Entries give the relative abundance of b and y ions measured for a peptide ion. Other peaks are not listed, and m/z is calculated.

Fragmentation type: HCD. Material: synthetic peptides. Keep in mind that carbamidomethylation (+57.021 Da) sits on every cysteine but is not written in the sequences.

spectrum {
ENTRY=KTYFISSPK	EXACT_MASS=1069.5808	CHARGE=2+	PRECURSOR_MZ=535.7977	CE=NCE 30
Peak;Mass;RA;assignment
1;147.113;8;y1
2;230.150;11;b2
3;244.166;43;y2
4;331.198;13;y3
5;393.213;1;b3
6;418.230;21;y4
7;531.314;20;y5
8;540.282;1;b4
9;653.366;5;b5
10;678.382;34;y6
11;740.398;2;b6
12;827.430;9;b7
13;841.445;80;y7
14;924.483;13;b8
15;942.493;100;y8
}

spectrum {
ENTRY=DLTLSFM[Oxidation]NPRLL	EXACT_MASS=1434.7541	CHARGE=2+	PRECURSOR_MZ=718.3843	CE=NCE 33
Peak;Mass;RA;assignment
1;132.102;3;y1
2;229.118;86;b2
3;245.186;5;y2
4;330.166;91;b3
5;380.213;5;y6 2+
6;401.287;8;y3
7;443.250;5;b4
8;453.747;9;y7 2+
9;497.263;6;y8 2+
10;498.340;67;y4
11;530.282;5;b5
12;553.805;6;y9 2+
13;604.329;3;y10 2+
14;612.383;41;y5
15;677.350;3;b6
16;759.418;34;y6
17;906.487;41;y7
18;993.519;100;y8
19;1106.603;23;y9
20;1207.650;11;y10
}

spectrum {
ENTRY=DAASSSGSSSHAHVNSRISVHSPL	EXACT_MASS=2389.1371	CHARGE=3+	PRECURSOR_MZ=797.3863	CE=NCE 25
Peak;Mass;RA;assignment
1;187.071;52;b2
2;229.155;100;y2
3;258.108;34;b3
4;316.187;28;y3
5;345.140;22;b4
6;453.246;6;y4
7;519.205;4;b6
8;576.226;4;b7
9;673.370;8;y12 2+
10;708.889;6;y13 2+
11;777.418;8;y14 2+
12;820.934;6;y15 2+
13;864.450;12;y16 2+
14;907.966;12;y17 2+
15;936.477;48;y18 2+
16;969.457;8;b20 2+
17;979.993;62;y19 2+
18;1023.509;58;y20 2+
19;1037.986;28;b21 2+
20;1067.025;56;y21 2+
21;1081.502;64;b22 2+
22;1102.544;18;y22 2+
}

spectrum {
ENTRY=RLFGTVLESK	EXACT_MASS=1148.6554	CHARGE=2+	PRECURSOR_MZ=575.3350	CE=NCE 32
Peak;Mass;RA;assignment
1;147.113;7;y1
2;234.145;25;y2
3;363.187;3;y3
4;476.271;2;y4
5;575.340;100;y5
6;674.398;13;b6
7;787.482;11;b7
8;916.525;20;b8
9;1003.557;5;b9
}

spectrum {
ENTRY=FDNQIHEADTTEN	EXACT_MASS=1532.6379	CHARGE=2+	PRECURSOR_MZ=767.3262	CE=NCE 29
Peak;Mass;RA;assignment
1;133.061;62;y1
2;262.103;45;y2
3;263.103;50;b2
4;505.204;37;b4
5;535.731;23;b9 2+
6;755.347;39;b6
7;884.390;45;b7
8;916.364;32;y8
9;955.427;66;b8
10;1070.454;100;b9
11;1171.501;42;b10
12;1272.549;36;b11
}

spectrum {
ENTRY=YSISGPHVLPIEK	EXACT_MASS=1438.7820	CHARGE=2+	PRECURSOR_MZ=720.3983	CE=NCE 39
Peak;Mass;RA;assignment
1;147.113;92;y1
2;251.103;58;b2
3;276.155;72;y2
4;389.239;17;y3
5;418.255;5;y7 2+
6;486.292;100;y4
7;538.809;16;y10 2+
8;599.376;36;y5
9;698.445;8;y6
10;742.352;70;b7
11;841.420;50;b8
12;932.556;5;y8
13;954.504;46;b9
14;989.578;5;y9
15;1076.610;14;y10
}

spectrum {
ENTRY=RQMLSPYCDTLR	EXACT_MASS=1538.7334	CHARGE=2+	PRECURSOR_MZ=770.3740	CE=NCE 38
Peak;Mass;RA;assignment
1;175.119;100;y1
2;285.167;6;b2
3;288.203;8;y2
4;389.251;83;y3
5;416.207;4;b3
6;504.278;9;y4
7;529.292;12;b4
8;616.324;33;b5
9;664.308;3;y5
10;827.372;4;y6
11;876.440;18;b7
12;924.424;28;y7
13;1011.456;22;y8
14;1036.470;7;b8
15;1124.541;16;y9
16;1151.497;59;b9
17;1252.545;9;b10
18;1255.581;24;y10
19;1365.629;10;b11
20;1383.640;18;y11
}

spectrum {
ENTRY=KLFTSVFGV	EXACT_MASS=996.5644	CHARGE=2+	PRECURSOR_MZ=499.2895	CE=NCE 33
Peak;Mass;RA;assignment
1;118.086;52;y1
2;175.108;100;y2
3;242.186;4;b2
4;322.176;33;y3
5;389.255;9;b3
6;490.302;6;b4
7;577.334;14;b5
8;676.403;68;b6
9;823.471;20;b7
10;880.493;17;b8
}

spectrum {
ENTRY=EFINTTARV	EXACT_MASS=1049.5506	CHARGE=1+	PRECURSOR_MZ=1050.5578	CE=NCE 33
Peak;Mass;RA;assignment
1;277.118;100;b2
2;345.224;43;y3
3;390.202;32;b3
4;504.245;24;b4
5;547.320;28;y5
6;605.293;38;b5
7;921.515;93;y8
8;933.479;96;b8
}

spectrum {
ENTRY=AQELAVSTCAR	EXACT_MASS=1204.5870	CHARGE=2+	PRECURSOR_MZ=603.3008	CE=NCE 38
Peak;Mass;RA;assignment
1;175.119;21;y1
2;200.103;98;b2
3;246.156;7;y2
4;329.146;53;b3
5;406.187;8;y3
6;442.230;5;b4
7;507.234;15;y4
8;513.267;2;b5
9;594.266;78;y5
10;693.335;74;y6
11;764.372;100;y7
12;877.456;52;y8
13;1006.499;63;y9
}

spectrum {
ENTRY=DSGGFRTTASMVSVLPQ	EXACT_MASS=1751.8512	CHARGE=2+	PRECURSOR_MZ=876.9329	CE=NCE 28
Peak;Mass;RA;assignment
1;147.076;12;y1
2;244.129;100;y2
3;357.213;14;y3
4;556.245;4;b11 2+
5;605.780;6;b12 2+
6;649.296;6;b13 2+
7;893.411;2;b9
8;980.443;3;b10
9;1111.484;4;b11
10;1210.552;4;b12
11;1297.584;2;b13
12;1396.653;9;b14
13;1509.737;18;b15
}